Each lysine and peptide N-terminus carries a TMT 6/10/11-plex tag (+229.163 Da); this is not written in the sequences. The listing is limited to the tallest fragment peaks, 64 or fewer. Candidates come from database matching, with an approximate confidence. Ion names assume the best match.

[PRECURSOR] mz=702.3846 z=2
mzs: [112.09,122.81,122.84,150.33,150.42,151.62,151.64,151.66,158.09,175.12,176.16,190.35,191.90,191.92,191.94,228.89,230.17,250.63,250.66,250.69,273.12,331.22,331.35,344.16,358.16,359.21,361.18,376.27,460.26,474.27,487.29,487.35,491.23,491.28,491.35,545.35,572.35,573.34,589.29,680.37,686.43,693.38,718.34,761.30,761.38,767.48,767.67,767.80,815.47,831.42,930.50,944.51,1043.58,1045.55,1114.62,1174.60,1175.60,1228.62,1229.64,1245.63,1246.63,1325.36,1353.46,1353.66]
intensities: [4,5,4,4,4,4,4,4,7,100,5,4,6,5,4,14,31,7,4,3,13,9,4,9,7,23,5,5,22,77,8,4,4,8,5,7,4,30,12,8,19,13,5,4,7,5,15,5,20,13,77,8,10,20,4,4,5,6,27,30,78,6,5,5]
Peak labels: 175.12 y1 +R | 361.18 y3 +AD | 474.27 y4 +I | 589.29 y5 +D | 718.34 y6 +E | 831.42 y7 +L | 944.51 y8 +I | 1045.55 y9 +T | 359.21 b1 +E | 460.26 b2 +T | 573.34 b3 +I | 686.43 b4 +L | 815.47 b5 +E | 930.50 b6 +D | 1043.58 b7 +I | 1114.62 b8 +A | 1229.64 b9 +D | 158.09 y1-NH3 | 273.12 y2-NH3 | 344.16 y3-NH3 | 331.22 a1 | 545.35 a3 | 693.38 precursor-H2O^2+ | 358.16 LED internal | 112.09 immonium R-NH3 | 230.17 whole tag
Putative peptide: ETILEDIADR
Confidence: secure
Mods: only the fixed ones; Chemical formula: C57[13C]4H103N14[15N]O22; Intensity explained: 65%; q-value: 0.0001; Protein: Carbamoyl phosphate synthase large chain (carB, A0A5P5ZBW6); Protein positions: 992-1001; Measured neutral mass: 1402.755 Da

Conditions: organism=Lacticaseibacillus rhamnosus. Digestion enzyme: trypsin. The fragments were produced by HCD.